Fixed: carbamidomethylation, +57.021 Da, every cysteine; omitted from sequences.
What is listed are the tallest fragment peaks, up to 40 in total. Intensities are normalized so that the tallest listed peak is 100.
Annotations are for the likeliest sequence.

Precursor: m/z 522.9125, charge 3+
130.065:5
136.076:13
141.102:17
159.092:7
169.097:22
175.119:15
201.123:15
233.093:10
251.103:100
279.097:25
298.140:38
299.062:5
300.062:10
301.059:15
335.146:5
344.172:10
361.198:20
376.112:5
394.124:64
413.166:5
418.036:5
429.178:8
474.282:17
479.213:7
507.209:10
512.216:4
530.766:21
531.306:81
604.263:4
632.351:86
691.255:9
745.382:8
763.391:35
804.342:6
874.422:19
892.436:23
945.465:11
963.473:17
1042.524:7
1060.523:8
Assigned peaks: 251.103 a2, 632.351 y5, 531.306 y4, 394.124 b3, 298.140 PAE internal, 763.391 y6, 279.097 b2, 892.436 y7, 169.097 PA internal, 530.766 y9++, 361.198 y2, 874.422 y7-H2O, 474.282 y3, 141.102 PA-CO internal, 963.473 y8, 175.119 y1, 136.076 imm(Y), 945.465 y8-H2O, 507.209 b4, 233.093 MT internal, 344.172 y2-NH3, 745.382 y6-H2O, 1060.523 y9, 429.178 PAEM internal, 159.092 imm(W), 479.213 a4, 804.342 b7, 376.112 b3-H2O, 604.263 b5
Peptide call: N[Deamidated]YDIPAEMTGLWR, 99%
Share of listed intensity explained: 89%
Cleavages seen: 11 of 12
From protein: Chloride intracellular channel protein 5 (CLIC5, Q9NZA1)
Residues: 363-375
Organism: Homo sapiens
Observed mass: 1565.716 Da
Order not fixed by the main ion series: N1-Y2

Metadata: Sample organism: Homo sapiens. Digestion: trypsin. Fragmentation used: HCD.